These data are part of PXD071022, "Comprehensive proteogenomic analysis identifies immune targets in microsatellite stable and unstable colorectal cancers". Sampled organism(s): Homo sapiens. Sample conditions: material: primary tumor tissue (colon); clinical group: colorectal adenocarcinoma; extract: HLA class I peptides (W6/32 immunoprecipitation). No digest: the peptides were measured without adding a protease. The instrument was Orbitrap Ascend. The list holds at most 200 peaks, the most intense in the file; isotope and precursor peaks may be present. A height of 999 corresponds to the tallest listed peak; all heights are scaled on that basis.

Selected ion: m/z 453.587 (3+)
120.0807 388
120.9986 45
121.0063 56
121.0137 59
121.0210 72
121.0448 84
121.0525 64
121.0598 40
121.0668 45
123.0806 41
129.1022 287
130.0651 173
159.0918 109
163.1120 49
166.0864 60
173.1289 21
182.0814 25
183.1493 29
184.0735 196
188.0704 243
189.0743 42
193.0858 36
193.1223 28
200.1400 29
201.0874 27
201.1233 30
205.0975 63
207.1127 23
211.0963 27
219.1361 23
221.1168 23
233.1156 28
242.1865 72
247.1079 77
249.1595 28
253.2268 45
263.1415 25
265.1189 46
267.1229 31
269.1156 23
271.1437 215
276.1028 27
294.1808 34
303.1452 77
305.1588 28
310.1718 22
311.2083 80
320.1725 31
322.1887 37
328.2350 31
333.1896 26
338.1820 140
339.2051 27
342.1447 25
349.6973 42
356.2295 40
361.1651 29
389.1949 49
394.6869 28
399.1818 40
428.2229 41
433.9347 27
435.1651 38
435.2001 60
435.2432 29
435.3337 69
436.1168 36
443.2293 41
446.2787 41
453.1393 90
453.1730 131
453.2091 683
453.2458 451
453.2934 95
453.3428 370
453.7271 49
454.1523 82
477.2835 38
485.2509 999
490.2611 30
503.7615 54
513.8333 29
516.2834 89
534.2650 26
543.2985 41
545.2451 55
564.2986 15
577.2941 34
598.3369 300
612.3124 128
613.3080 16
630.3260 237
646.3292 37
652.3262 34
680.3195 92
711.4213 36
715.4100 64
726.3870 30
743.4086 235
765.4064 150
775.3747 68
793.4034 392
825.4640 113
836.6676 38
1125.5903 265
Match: EYLKNIIYRF
Assignment confidence: secure, 99%
Modifications: none
Elemental formula: C66H99N15O16
Theoretical neutral mass: 1357.7394 Da
Intensity explained: 27%
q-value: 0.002
Source protein: GRIP and coiled-coil domain-containing protein 1 (GCC1, Q96CN9)
Organism: Homo sapiens
Fragment annotation: 120.0807 imm(F); 166.0864 y1; 265.1189 a2; 305.1588 y2-NH3; 322.1887 y2; 356.2295 LKN internal; 477.2835 y7 2+; 485.2509 y3; 516.2834 b4-H2O; 598.3369 y4; 630.3260 b5-H2O; 711.4213 y5; 743.4086 b6-H2O; 825.4640 y6